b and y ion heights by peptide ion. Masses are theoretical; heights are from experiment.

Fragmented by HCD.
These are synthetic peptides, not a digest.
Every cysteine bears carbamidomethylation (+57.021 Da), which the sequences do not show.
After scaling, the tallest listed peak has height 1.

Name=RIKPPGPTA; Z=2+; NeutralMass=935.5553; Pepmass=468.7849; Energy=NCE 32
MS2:
191.103|0.11 (y2)
248.174|0.37 (b4++)
270.192|0.11 (b2)
288.155|0.47 (y3)
296.700|0.16 (b5++)
325.211|0.52 (b6++)
345.177|0.08 (y4)
373.737|0.60 (b7++)
398.287|0.83 (b3)
424.261|0.53 (b8++)
442.230|0.24 (y5)
495.340|0.21 (b4)
539.282|1.00 (y6)
592.393|0.15 (b5)
649.414|0.86 (b6)
667.377|0.10 (y7)
780.461|0.05 (y8)

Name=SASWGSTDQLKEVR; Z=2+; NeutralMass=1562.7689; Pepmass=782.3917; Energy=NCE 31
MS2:
159.076|0.15 (b2)
175.119|0.15 (y1)
246.108|0.08 (b3)
274.187|0.40 (y2)
403.230|0.20 (y3)
489.209|0.02 (b5)
494.775|0.02 (y8++)
531.325|0.18 (y4)
538.291|0.10 (y9++)
566.801|0.27 (y10++)
644.409|0.10 (y5)
659.841|0.48 (y11++)
703.357|0.75 (y12++)
738.876|0.08 (y13++)
772.468|0.25 (y6)
792.316|0.02 (b8)
887.495|0.20 (y7)
988.542|0.25 (y8)
1075.574|0.30 (y9)
1132.596|1.00 (y10)
1290.596|0.08 (b12)
1318.675|0.12 (y11)
1405.707|0.08 (y12)

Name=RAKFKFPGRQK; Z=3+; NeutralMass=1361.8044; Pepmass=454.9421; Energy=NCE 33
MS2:
147.113|0.05 (y1)
228.146|0.02 (b2)
252.158|0.02 (b4++)
293.177|0.28 (y5++)
316.206|0.24 (b5++)
356.240|0.07 (b3)
366.711|0.04 (y6++)
389.740|0.26 (b6++)
438.266|0.01 (b7++)
466.777|0.03 (b8++)
488.294|0.13 (y4)
503.309|0.12 (b4)
585.347|1.00 (y5)
631.404|0.18 (b5)
732.415|0.16 (y6)
778.472|0.05 (b6)
860.510|0.01 (y7)

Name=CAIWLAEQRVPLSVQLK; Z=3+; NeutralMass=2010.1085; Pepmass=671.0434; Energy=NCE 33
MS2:
147.113|0.48 (y1)
232.075|1.00 (b2)
244.166|0.05 (y4++)
260.197|0.32 (y2)
345.159|0.68 (b3)
388.255|0.17 (y3)
531.238|0.08 (b4)
574.356|0.08 (y5)
584.364|0.17 (y10++)
614.319|0.06 (b10++)
648.885|0.07 (y11++)
684.404|0.37 (y12++)
740.946|0.44 (y13++)
784.493|0.26 (y7)
833.986|0.84 (y14++)
876.467|0.08 (b15++)
890.528|0.31 (y15++)
926.046|0.07 (y16++)

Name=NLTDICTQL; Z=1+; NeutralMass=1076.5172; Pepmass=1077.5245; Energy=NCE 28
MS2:
228.134|0.40 (b2)
260.160|0.27 (y2)
329.182|0.12 (b3)
361.208|0.21 (y3)
444.209|1.00 (b4)
521.239|0.61 (y4)
557.293|0.53 (b5)
634.323|0.11 (y5)
717.324|0.32 (b6)
818.371|0.17 (b7)
946.430|0.21 (b8)

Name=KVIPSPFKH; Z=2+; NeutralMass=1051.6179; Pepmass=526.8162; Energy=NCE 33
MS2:
156.077|1.00 (y1)
228.171|0.12 (b2)
284.172|0.05 (y2)
341.255|0.21 (b3)
356.692|0.05 (y6++)
413.235|0.04 (y7++)
528.293|0.21 (y4)
615.325|0.05 (y5)
712.378|0.63 (y6)
769.461|0.03 (b7)
825.462|0.25 (y7)
897.556|0.08 (b8)
924.530|0.07 (y8)

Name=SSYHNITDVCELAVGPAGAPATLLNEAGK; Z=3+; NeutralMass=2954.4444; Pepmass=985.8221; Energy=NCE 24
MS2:
204.134|0.06 (y2)
507.285|0.15 (y10++)
518.257|0.09 (y5)
589.237|0.06 (b5)
631.341|0.06 (y6)
653.772|0.29 (b11++)
655.359|0.65 (y14++)
683.870|0.44 (y15++)
702.321|0.12 (b6)
710.314|0.32 (b12++)
733.404|0.12 (y16++)
744.425|0.06 (y7)
745.833|0.53 (b13++)
795.367|0.15 (b14++)
803.368|0.06 (b7)
823.878|0.09 (b15++)
845.473|0.09 (y8)
916.510|0.03 (y9)
971.952|0.03 (b19++)
1013.563|1.00 (y10)
1017.464|0.18 (b9)
1084.600|0.15 (y11)
1141.621|0.26 (y12)
1306.537|0.18 (b11)
1309.711|0.71 (y14)
1366.733|0.68 (y15)
1419.621|0.09 (b12)
1465.801|0.15 (y16)
1490.658|0.18 (b13)
1589.726|0.29 (b14)
1646.748|0.18 (b15)

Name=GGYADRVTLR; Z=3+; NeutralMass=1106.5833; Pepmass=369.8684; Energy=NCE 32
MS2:
115.050|0.07 (b2)
175.119|0.24 (y1)
288.203|0.03 (y2)
322.714|0.27 (y5++)
380.227|0.14 (y6++)
389.251|0.07 (y3)
415.746|1.00 (y7++)
488.319|0.08 (y4)
497.277|0.27 (y8++)
525.788|0.04 (y9++)

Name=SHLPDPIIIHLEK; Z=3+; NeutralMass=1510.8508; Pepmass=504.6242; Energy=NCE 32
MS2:
147.113|0.11 (y1)
225.098|0.95 (b2)
263.653|0.05 (y4++)
275.635|0.05 (b5++)
276.155|0.06 (y2)
320.195|0.03 (y5++)
324.161|0.18 (b6++)
338.182|0.90 (b3)
376.737|0.09 (y6++)
380.703|0.03 (b7++)
389.239|0.18 (y3)
433.279|0.01 (y7++)
435.235|0.03 (b4)
437.245|0.02 (b8++)
481.805|0.40 (y8++)
526.298|0.48 (y4)
539.319|0.04 (y9++)
550.262|0.90 (b5)
562.317|0.02 (b10++)
587.845|0.13 (y10++)
639.382|0.59 (y5)
644.387|0.08 (y11++)
647.315|0.53 (b6)
683.380|0.02 (b12++)
752.466|1.00 (y6)
760.399|0.34 (b7)
865.551|0.13 (y7)
873.483|0.10 (b8)
962.603|0.26 (y8)
986.567|0.02 (b9)
1077.630|0.07 (y9)

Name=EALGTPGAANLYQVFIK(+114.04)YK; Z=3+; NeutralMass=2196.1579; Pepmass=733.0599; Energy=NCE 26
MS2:
147.113|0.02 (y1)
201.087|0.18 (b2)
310.176|0.07 (y2)
314.171|0.05 (b3)
371.193|0.03 (b4)
406.737|0.01 (y5++)
472.240|0.09 (b5)
520.300|0.02 (y7++)
552.314|0.12 (y3)
601.832|0.02 (y8++)
626.314|0.01 (b7)
665.398|0.09 (y4)
715.396|0.02 (y10++)
812.466|0.20 (y5)
814.943|0.02 (y13++)
863.470|1.00 (y14++)
882.432|0.03 (b10)
911.535|0.12 (y6)
913.994|0.07 (y15++)
942.504|0.10 (y16++)
995.516|0.03 (b11)
999.046|0.05 (y17++)
1039.594|0.10 (y7)
1158.579|0.01 (b12)
1202.657|0.07 (y8)
1315.741|0.01 (y9)
1429.784|0.02 (y10)